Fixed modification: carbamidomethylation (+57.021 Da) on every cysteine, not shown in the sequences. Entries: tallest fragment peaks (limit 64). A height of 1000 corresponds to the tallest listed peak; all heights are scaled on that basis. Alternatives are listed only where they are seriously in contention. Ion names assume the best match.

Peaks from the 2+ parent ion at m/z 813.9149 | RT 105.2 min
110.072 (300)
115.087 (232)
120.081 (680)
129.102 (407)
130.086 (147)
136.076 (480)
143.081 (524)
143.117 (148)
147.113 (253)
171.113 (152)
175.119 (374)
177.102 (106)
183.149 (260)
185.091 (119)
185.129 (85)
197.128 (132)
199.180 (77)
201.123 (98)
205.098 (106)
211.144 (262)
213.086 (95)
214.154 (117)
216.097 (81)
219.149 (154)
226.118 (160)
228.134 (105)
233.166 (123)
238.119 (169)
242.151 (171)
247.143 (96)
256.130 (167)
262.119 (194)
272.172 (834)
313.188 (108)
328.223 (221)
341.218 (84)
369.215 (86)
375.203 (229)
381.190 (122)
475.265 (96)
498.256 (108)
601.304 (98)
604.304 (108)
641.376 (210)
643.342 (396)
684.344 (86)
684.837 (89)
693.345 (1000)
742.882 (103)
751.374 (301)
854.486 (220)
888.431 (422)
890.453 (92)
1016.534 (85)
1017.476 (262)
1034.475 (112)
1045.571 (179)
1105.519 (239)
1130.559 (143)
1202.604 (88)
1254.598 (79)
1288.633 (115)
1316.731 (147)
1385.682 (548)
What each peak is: y1+ +R 175.119, y4+ +TAQ 475.265, y5+ +E 604.304, y6+ +F 751.374, y7+ +H 888.431, y8+ +E 1017.476, y9+ +L 1130.559, y10++ +A 601.304, y11+ +S 1288.633, y12+ +P 1385.682, y12++ 693.345, y13++ +V 742.882, b1+ +[+43.0058]-V 143.081, b2+ +V 242.151, y12-H2O++ 684.344, y12-NH3++ 684.837, a1+ 115.087, a2+ 214.154, int. PS 185.091, int. AL 185.129, int. VP 197.128, int. PSA-H2O 238.119, int. PSA 256.130, int. PSAL 369.215, int. PSALE 498.256, immonium H 110.072, immonium F 120.081
Proposed sequence: [+43.0058]-VVPSALEHFETAQR
Certainty: probable
PTMs: carbamylation on the N-terminus
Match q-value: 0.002
From protein: Uncharacterized protein (GEV33_011200, A0A8J6HC23)
Residues: 1136-1149
Taxon: Tenebrio molitor
Observed mass: 1625.815 Da
Residues the ladder does not order: T11-Q13

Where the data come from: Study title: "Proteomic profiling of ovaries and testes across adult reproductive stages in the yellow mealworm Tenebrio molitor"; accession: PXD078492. This sample is of Tenebrio molitor origin. Sample details: material: ovary; time: 1 days post-eclosion. The peptides result from digestion with trypsin. Peptides were fragmented with HCD and the spectra were recorded on Q Exactive HF.